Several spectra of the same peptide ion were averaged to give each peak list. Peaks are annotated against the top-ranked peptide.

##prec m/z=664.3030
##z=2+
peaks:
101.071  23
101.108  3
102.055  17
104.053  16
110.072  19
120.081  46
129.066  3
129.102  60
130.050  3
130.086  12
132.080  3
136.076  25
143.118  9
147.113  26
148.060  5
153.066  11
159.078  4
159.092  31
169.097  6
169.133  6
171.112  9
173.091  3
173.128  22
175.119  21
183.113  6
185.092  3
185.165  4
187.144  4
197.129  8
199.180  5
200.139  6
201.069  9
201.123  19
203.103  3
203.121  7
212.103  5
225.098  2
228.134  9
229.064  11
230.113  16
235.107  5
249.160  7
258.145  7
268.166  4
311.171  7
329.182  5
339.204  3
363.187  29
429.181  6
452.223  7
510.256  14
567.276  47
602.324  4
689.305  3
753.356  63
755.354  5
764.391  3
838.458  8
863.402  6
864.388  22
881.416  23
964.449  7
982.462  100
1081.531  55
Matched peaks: y1 +K 147.113, y3 +SE 363.187, y4 +F 510.256, y5 +G 567.276, y6 +W 753.356, y7 +Q 881.416, y8 +T 982.462, y9 +V 1081.531, y1-H2O 129.102, y1-NH3 130.086, y2-H2O 258.145, y7-H2O 863.402, y7-NH3 864.388, y8-H2O 964.449, b2-H2O 229.064, b4-H2O 429.181, VT-CO internal 173.128, VT-H2O internal 183.113, VT internal 201.123, TQ-H2O internal 212.103, TQ internal 230.113, FS internal 235.107, VTQ-H2O internal 311.171, VTQ internal 329.182, imm. Q 101.071, imm. K 101.108, imm. E 102.055, imm. M 104.053, imm. F 120.081, imm. W 159.092
Rank 1: N(deam)MVTQWGFSEK
Estimated probability: 0.99
Modifications: deamidation on N1
Elemental formula: C59H86N14O19S
Calculated monoisotopic mass: 1326.5914 Da
Explained intensity: 75%
Backbone bonds with an ion: 8 of 10
Residues the ladder does not order: N1-M2, S9-E10

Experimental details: Sample origin: Escherichia coli. These are HCD spectra.